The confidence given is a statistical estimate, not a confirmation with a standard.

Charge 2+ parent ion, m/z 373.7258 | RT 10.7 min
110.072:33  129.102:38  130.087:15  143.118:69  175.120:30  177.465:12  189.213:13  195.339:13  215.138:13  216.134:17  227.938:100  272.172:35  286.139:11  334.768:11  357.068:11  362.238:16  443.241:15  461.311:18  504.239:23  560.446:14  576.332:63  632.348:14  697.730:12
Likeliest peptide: GIDVSKK
Confidence in the match: tentative, 45%
Close rivals: GLDVSKK, tentative, 45%
The sequence fits with Ile and with Leu.
Fragment assignments (best match): 129.102 y1-H2O | 130.087 y1-NH3 | 143.118 a2 | 286.139 b3 | 362.238 y3 | 461.311 y4 | 576.332 y5

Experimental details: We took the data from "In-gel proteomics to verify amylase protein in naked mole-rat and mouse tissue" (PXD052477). The study covers Mus musculus and Heterocephalus glaber. Sample conditions: extract: in-gel tryptic digest. For digestion, trypsin was used. Fragment spectra were generated by HCD and measured on Orbitrap Exploris 480.